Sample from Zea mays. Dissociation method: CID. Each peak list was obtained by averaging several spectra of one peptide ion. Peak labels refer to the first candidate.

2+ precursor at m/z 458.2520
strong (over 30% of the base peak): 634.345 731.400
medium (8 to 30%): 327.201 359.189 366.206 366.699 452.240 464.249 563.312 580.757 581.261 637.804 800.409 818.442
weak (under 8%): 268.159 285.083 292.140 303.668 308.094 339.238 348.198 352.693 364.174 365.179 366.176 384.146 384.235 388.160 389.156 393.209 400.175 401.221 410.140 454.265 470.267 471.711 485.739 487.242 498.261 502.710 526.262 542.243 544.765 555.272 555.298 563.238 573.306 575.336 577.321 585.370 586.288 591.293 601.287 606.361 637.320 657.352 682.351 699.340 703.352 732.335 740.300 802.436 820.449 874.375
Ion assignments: 365.179 (y3 +MSK); 464.249 (y4 +V); 563.312 (y5 +V); 634.345 (y6 +A); 731.400 (y7 +P); 366.206 (y7^2); 818.442 (y8 +S); 452.240 (b5); 682.351 (b7 +VM); 800.409 (y8-18); 268.159 (internal PAV); 401.221 (internal AVVM); 498.261 (internal PAVVM)
Peptide call: PSPAVVMSK 99%
PTMs: none; Molecular formula: C40H70N10O12S; Matched intensity: 48%; Stretches of unproven order: S8-K9